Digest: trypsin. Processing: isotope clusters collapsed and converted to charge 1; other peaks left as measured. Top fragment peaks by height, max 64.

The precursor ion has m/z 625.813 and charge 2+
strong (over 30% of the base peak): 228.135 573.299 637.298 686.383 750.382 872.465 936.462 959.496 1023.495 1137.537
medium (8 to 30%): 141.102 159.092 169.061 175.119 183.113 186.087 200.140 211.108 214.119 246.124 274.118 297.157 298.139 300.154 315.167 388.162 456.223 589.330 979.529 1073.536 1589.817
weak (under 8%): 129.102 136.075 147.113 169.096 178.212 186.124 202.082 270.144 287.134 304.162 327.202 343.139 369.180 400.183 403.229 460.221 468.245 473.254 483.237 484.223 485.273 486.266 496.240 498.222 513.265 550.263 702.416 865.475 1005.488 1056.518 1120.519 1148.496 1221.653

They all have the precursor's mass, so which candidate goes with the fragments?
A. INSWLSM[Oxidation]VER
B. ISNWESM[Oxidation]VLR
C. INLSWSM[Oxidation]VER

A
Count the b and y ions that match: 11 for A, 5 for B and 8 for C.

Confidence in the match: high, 99%
Explained peaks: {"y1": 175.119, "y2": 304.162, "y3": 403.229, "y4": 550.263, "y5": 637.298, "y6": 750.382, "y7": 936.462, "y8": 1023.495, "y9": 1137.537, "b2": 228.135, "b3": 315.167, "y2-NH3": 287.134, "y4-CH4SO": 486.266, "y5-CH4SO": 573.299, "y6-CH4SO": 686.383, "y7-CH4SO": 872.465, "y7-NH3++": 460.221, "y8-CH4SO": 959.496, "y8-H2O": 1005.488, "y9-CH4SO": 1073.536, "y9-NH3": 1120.519, "b2-NH3": 211.108, "b3-H2O": 297.157, "b3-NH3": 298.139, "b4-H2O": 483.237, "b4-NH3": 484.223, "a2": 200.140, "int(NS)": 202.082, "int(SW-CO)": 246.124, "int(SW)": 274.118, "int(NSW)": 388.162, "immonium W": 159.092}